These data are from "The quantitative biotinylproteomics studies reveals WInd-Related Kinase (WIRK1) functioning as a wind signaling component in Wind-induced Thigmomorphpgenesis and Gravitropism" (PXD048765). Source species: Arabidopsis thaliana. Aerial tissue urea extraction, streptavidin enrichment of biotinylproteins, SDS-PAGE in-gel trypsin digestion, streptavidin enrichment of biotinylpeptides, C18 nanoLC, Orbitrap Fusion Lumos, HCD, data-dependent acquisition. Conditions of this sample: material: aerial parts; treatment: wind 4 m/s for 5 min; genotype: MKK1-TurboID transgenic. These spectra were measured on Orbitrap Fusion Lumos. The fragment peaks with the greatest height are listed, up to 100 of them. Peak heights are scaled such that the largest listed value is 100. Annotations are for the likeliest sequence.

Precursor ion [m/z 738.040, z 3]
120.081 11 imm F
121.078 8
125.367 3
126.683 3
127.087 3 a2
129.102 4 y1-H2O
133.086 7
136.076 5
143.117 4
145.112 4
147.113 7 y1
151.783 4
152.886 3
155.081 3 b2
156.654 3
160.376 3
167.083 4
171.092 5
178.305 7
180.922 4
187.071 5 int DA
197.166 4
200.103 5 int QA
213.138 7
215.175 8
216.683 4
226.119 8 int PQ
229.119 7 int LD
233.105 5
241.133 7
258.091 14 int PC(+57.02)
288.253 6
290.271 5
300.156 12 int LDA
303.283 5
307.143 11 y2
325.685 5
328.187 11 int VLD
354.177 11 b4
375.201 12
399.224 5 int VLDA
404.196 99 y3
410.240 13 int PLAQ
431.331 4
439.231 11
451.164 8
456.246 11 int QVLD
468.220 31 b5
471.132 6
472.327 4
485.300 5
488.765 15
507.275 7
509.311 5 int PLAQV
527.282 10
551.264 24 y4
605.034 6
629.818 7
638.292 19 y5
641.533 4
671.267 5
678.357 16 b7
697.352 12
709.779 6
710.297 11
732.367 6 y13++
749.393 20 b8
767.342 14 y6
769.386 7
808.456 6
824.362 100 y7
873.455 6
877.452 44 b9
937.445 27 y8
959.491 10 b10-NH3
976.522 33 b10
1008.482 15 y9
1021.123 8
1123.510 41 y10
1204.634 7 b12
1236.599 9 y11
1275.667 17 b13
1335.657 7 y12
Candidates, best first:
#1 GPQANPLAQVLDALGESFPC(+57.02)K [confident]
Calculated monoisotopic mass: 2211.0994 Da
Backbone bonds with an ion: 17 of 20